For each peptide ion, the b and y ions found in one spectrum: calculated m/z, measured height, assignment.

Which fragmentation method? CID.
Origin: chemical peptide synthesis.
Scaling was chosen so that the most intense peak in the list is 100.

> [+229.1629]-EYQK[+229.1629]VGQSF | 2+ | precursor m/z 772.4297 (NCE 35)
646.374(100)[b7++]  689.890(71)[b8++]  553.834(52)[b5++]  504.300(45)[b4++]  582.345(27)[b6++]
1185.646(22)[y8]  359.213(17)[b1]  650.335(15)[b3]  894.525(15)[y6]  522.276(10)[b2]
1007.593(10)[b4]  1022.583(9)[y7]  1106.661(6)[b5]  1163.682(4)[b6]  593.327(2)[y8++]
537.267(1)[y5]  1291.741(1)[b7]

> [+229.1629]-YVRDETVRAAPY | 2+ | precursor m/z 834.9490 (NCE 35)
763.430(100)[b4]  906.468(95)[y8]  695.886(70)[b10++]  744.412(69)[b11++]  624.849(68)[b8++]
777.425(50)[y7]  1021.495(45)[y9]  660.367(32)[b9++]  648.403(24)[b3]  892.473(22)[b5]
393.234(18)[b1]  279.134(15)[y2]  676.378(15)[y6]  492.302(11)[b2]  638.836(11)[y11++]
1092.589(10)[b7]  577.309(8)[y5]  546.798(5)[b7++]  993.520(5)[b6]  589.302(3)[y10++]
1177.596(3)[y10]  1276.664(3)[y11]  350.171(2)[y3]  497.264(2)[b6++]  1319.727(1)[b9]
1390.764(1)[b10]

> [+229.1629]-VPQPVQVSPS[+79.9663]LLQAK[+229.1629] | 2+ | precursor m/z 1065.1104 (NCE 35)
852.468(100)[y13++]  977.598(63)[b7]  900.995(57)[y14++]  968.538(52)[y6]  801.540(34)[y5]
376.276(33)[y1]  739.913(32)[y11++]  878.530(30)[b6]  1703.929(30)[y13]  1152.623(28)[y8]
554.350(25)[b3]  329.239(22)[b1]  1800.982(22)[y14]  688.456(19)[y4]  750.471(18)[b5]
447.313(17)[y2]  575.371(17)[y3]  1251.691(15)[y9]  1478.818(15)[y11]  1575.871(14)[y12]
788.439(11)[y12++]  1753.945(9)[b14]  576.815(8)[y8++]  1161.683(8)[b9]  690.378(6)[y10++]
1328.681(6)[b10]  1554.849(6)[b12]  651.403(5)[b4]  1682.908(5)[b13]  1065.591(4)[y7]
1441.765(4)[b11]  533.299(3)[y7++]  1379.750(3)[y10]  426.291(2)[b2]  626.349(2)[y9++]
1064.630(2)[b8]

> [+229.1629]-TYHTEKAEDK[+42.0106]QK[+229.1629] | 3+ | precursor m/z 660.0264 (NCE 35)
789.467(100)[y4]  674.440(66)[y3]  737.872(57)[b10++]  595.306(51)[b8++]  801.902(32)[b11++]
530.785(31)[b7++]  495.266(25)[b6++]  504.334(25)[y2]  376.276(23)[y1]  989.525(18)[b6]
918.509(17)[y5]  652.820(15)[b9++]  623.846(8)[y8++]  631.340(7)[b3]  559.324(3)[y7++]
337.724(2)[y3++]  395.237(2)[y4++]  742.899(2)[y10++]  861.430(2)[b5]  1189.605(2)[b8]
1304.632(2)[b9]  459.758(1)[y5++]  732.388(1)[b4]  1060.562(1)[b7]

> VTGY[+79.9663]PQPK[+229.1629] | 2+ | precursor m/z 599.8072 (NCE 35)
698.440(100)[y4]  501.174(66)[b4]  473.328(47)[y2]  349.724(27)[y4++]  550.273(19)[y7++]
499.749(17)[y6++]  726.286(16)[b6]  376.276(6)[y1]  471.238(6)[y5++]  998.491(3)[y6]
201.123(1)[b2]  258.145(1)[b3]  823.339(1)[b7]

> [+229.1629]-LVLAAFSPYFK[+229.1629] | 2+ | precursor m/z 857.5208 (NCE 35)
783.460(100)[y4]  697.481(77)[b5]  626.444(70)[b4]  1017.561(62)[y6]  1088.598(62)[y7]
870.492(60)[y5]  442.323(58)[b2]  555.407(58)[b3]  931.581(57)[b7]  1159.635(54)[y8]
844.549(49)[b6]  1272.719(40)[y9]  343.254(32)[b1]  1371.787(22)[y10]  523.344(18)[y2]
376.276(17)[y1]  686.407(7)[y3]  1338.766(6)[b10]  1191.698(4)[b9]

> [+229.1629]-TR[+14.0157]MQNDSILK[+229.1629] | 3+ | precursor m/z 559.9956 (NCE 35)
495.255(100)[b6++]  689.476(47)[y4]  538.771(36)[b7++]  489.360(32)[y2]  760.434(27)[b4]
376.276(15)[y1]  595.313(10)[b8++]  651.856(10)[b9++]  459.777(9)[y6++]  602.444(7)[y3]
523.806(4)[y7++]  301.726(3)[y3++]  316.691(2)[b3++]  331.218(2)[b1]  437.742(2)[b5++]
501.335(2)[b2]  674.384(2)[y9++]  804.503(2)[y5]  989.504(2)[b6]  1046.604(2)[y7]
251.171(1)[b2++]  345.242(1)[y4++]  380.720(1)[b4++]  402.755(1)[y5++]  589.326(1)[y8++]
1076.536(1)[b7]  1189.620(1)[b8]  1302.704(1)[b9]